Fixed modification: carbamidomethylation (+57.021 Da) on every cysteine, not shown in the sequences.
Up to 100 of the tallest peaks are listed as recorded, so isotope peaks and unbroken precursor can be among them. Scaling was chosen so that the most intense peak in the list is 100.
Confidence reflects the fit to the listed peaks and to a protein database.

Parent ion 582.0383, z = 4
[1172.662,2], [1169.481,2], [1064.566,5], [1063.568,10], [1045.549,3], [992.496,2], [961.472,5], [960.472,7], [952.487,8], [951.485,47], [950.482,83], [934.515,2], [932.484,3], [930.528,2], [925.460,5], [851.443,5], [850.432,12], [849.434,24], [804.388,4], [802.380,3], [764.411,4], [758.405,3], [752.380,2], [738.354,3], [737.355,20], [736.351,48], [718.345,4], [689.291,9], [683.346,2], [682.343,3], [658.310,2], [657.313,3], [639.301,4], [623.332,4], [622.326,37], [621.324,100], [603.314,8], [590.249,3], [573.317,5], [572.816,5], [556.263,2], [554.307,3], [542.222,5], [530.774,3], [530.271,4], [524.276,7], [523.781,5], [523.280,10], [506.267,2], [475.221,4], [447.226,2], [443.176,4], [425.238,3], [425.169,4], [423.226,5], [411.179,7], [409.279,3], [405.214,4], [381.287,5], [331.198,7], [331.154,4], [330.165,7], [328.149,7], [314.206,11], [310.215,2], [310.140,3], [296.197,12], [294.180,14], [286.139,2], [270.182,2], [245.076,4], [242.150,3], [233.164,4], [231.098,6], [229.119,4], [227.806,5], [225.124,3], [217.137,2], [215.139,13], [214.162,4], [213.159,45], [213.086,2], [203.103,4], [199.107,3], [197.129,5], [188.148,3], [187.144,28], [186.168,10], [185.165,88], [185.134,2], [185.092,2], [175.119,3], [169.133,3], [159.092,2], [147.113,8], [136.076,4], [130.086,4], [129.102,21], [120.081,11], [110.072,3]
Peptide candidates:
1. CLHMFLQDEIIDKSYTPSK (probable, 90%)
Modifications: only the fixed ones
Formula: C103H161N25O32S2
Share of listed intensity explained: 10%
Bonds covered: 8 of 18
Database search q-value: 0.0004
Protein match: Sorting nexin-3 (Snx3, O70492)
Protein positions: 140-158
Order not shown by the fragments: C1-H3, Q7-I11, D12-K13, S14-T16, P17-S18
Fragment annotation:
immonium H: 110.072
immonium F: 120.081
y(1)-18: 129.102
y(1)-17: 130.086
immonium Y: 136.076
y(1): 147.113
y(3): 331.198
b(3): 411.179
b(4): 542.222
y(6): 682.343
y(6) iso1: 683.346
b(5): 689.291
b(6): 802.380
y(8): 925.460
Probable second peptide in the scan: VLTIDPTEFK (2+), giving b(2) 213.159, y(2) 294.180, b(3) 314.206, y(3) 423.226, y(4) 524.276, y(5) 621.324, y(6) 736.351, y(7) 849.434, y(8) 950.482, y(9) 1063.568

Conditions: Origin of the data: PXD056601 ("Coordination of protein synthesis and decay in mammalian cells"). The sample is from Mus musculus. enzyme=trypsin. Instrument = Orbitrap Exploris 480; fragmentation = HCD.